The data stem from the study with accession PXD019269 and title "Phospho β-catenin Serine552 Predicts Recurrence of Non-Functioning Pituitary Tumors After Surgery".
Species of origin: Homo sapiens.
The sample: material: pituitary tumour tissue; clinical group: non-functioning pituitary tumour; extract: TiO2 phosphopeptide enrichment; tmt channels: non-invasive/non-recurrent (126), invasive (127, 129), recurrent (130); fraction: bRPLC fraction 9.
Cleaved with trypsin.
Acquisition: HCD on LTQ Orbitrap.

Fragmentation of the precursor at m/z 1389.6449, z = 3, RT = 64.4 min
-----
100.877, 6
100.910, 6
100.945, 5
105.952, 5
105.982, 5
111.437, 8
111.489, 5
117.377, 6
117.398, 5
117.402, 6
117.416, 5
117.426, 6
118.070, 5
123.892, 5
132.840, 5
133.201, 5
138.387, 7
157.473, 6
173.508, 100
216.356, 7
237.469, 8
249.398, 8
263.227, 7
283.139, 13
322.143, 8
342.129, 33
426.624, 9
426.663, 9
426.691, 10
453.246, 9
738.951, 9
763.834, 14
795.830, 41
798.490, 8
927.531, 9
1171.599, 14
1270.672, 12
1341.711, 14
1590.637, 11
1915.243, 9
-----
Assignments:
283.139	internal PNA
342.129	internal PDE
453.246	internal PNAAV
763.834	y14-CH4SO^2
795.830	y14^2
798.490	b6
927.531	b7
1171.599	b9
1270.672	b10
1341.711	b11
First choice: [+229.1629]-LGLGIDEDEVAAEEPNAAVPDEIPPLEGDEDASRM[+15.9949]EE [low, 40%]; else [+229.1629]-LGLGIDEDEVAAEEPNAAVPDEIP[+15.9949]PLEGDEDASRMEE [very low, 10%]; else [+229.1629]-LGLGIDEDEVAAEEPNAAVPDEIPP[+15.9949]LEGDEDASRMEE [very low, 10%]; else another sequence or form [low, 40%]